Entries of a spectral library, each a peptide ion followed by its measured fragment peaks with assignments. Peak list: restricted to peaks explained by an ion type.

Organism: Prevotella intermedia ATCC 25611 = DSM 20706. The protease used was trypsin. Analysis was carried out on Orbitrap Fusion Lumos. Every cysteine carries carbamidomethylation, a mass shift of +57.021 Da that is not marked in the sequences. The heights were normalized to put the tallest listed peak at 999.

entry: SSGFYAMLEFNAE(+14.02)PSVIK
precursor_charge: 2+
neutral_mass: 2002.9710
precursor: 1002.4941
peaks:
- [120.081, 215, "immonium F"]
- [129.102, 70, "y1-H2O+"]
- [136.076, 274, "immonium Y"]
- [147.113, 113, "y1+"]
- [185.093, 84, "int(PS)"]
- [213.160, 56, "int(VI)"]
- [214.082, 163, "b3-H2O+"]
- [232.093, 93, "b3+"]
- [243.134, 61, "int(LE)"]
- [260.197, 114, "y2+"]
- [266.150, 112, "int(PSV-H2O)"]
- [284.160, 224, "int(PSV)"]
- [292.129, 86, "int(SGF)"]
- [333.156, 103, "int(FNA)"]
- [351.167, 215, "a4+"]
- [361.150, 100, "b4-H2O+"]
- [368.160, 114, "int(GFY)"]
- [379.161, 134, "b4+"]
- [391.160, 56, "int(EFN)"]
- [397.245, 174, "int(PSVI)"]
- [514.229, 62, "a5+"]
- [542.226, 111, "b5+"]
- [543.351, 999, "y5+"]
- [595.250, 114, "b6-H2O+"]
- [613.263, 72, "b6+"]
- [686.410, 205, "y6+"]
- [757.447, 124, "y7+"]
- [871.489, 187, "y8+"]
- [1018.560, 232, "y9+"]
- [1147.599, 179, "y10+"]
- [1260.683, 166, "y11+"]
- [1391.722, 242, "y12+"]
- [1462.767, 156, "y13+"]
Probability: 90%